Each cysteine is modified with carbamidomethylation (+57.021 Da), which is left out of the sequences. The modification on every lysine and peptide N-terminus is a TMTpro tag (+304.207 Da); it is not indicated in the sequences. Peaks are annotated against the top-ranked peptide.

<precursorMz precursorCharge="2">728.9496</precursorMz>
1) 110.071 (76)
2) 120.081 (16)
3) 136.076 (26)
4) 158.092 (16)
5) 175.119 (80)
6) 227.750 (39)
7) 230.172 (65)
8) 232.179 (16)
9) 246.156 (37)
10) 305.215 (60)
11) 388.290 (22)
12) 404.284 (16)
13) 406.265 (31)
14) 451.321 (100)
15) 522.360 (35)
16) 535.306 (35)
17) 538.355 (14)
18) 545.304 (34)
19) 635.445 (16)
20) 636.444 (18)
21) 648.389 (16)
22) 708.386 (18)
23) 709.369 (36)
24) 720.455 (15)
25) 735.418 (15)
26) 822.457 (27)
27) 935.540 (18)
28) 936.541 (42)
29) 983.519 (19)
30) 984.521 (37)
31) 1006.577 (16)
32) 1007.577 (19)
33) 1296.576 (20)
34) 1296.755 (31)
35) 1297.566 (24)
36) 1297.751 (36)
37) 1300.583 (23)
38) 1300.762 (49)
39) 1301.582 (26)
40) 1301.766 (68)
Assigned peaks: 305.215 = intact tag | 406.265 = b1 | 451.321 = y1 | 522.360 = y2 | 535.306 = b2 | 635.445 = y3 | 709.369 = b4 | 822.457 = b5 | 935.540 = b6 | 1006.577 = b7 | 1007.577 = b7 M+1
Peptide matches: {"TESSLLAK": "99%"}
Mods: only the fixed ones; Monoisotopic mass: 1455.8794 Da; Error: +3.6 ppm; Share of listed intensity explained: 30%; Cleavages seen: 6 of 7; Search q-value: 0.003; Protein match: Dual specificity protein kinase TTK (TTK, P33981); Position in protein: 360-367; Measured neutral mass: 1455.885 Da; Residues the ladder does not order: none

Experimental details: The sample comes from Homo sapiens. Conditions of this sample: material: cells. Digest: trypsin. Fragmented by HCD.